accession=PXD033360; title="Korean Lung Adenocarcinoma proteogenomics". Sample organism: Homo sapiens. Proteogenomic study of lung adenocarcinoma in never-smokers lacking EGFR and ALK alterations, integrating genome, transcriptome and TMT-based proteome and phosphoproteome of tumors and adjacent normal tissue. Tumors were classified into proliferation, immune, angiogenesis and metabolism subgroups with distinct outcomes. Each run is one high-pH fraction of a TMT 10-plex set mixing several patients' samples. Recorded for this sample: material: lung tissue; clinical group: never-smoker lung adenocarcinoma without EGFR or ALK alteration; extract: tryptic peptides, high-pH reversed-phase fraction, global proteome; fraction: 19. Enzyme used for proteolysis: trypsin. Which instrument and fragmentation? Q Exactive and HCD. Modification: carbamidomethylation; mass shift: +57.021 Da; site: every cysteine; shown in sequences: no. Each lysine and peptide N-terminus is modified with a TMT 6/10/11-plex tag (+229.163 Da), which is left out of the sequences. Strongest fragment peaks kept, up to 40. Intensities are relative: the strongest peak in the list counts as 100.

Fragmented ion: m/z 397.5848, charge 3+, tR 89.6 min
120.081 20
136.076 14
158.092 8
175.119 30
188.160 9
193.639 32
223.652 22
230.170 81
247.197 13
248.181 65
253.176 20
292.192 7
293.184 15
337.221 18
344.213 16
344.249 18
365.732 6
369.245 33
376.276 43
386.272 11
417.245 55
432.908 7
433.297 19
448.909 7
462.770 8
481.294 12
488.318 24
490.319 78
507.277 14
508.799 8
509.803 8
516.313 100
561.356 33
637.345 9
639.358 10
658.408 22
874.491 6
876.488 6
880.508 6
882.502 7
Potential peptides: {"RFPAGGK": "99%"}
Chemical formula: C49[13C]8H93N13[15N]2O12; Monoisotopic mass: 1189.7337 Da; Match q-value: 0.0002; Precursor neutral mass: 1189.733 Da; Residues whose order the peaks leave open: none
Identified fragments: [(120.081, "Imm-F"), (193.639, "b1^2"), (230.170, "intact tag"), (376.276, "y1"), (386.272, "b1"), (433.297, "y2"), (490.319, "y3"), (516.313, "b2-17"), (561.356, "y4"), (658.408, "y5")]